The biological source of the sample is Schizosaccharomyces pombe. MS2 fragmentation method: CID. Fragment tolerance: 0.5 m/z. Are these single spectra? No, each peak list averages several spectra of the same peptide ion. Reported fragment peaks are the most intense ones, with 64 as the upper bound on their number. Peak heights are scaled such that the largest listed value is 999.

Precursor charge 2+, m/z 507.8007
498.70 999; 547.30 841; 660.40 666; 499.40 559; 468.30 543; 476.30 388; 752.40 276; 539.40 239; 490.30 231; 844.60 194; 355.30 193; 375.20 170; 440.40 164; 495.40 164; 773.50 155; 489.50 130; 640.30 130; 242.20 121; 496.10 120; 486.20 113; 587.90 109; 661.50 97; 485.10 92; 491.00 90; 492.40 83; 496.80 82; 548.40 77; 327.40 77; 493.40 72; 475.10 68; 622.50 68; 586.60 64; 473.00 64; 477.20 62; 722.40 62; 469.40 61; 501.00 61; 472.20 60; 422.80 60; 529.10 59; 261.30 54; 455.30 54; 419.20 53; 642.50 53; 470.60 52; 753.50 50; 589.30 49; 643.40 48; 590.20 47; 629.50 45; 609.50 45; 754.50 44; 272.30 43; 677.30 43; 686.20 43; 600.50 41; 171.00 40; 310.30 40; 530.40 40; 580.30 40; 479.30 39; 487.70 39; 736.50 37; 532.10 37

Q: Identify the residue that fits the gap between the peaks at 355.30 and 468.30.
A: The two peaks differ by 113.00; this matches leucine or isoleucine (L/I), residue mass 113.08.

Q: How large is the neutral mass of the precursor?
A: 1013.587 Da, found by subtracting 1.00728 from the m/z and multiplying the difference by 2.

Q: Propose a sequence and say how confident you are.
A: GIALLATNGGK
Confidence: 99%

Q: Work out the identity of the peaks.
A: 242.20 b3, 261.30 y3, 355.30 b4, 375.20 y4, 422.80 y9++, 440.40 a5, 468.30 b5, 469.40 b5 isotope, 476.30 y5, 477.20 y5 isotope, 479.30 y10++, 498.70 precursor-H2O++, 539.40 b6, 547.30 y6, 548.40 y6 isotope, 622.50 b7-H2O, 640.30 b7, 660.40 y7, 661.50 y7 isotope, 736.50 b8-H2O, 754.50 b8, 773.50 y8, 844.60 y9

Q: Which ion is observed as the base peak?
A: That's precursor-H2O++ at m/z 498.70, in other words the whole peptide after loss of water.

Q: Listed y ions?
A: y3, y4, y5, y6, y7, y8, y9 and y10.

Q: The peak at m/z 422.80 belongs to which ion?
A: The peak at m/z 422.80 belongs to y9++, i.e. the last 9 residues (ALLATNGGK), charge 2+.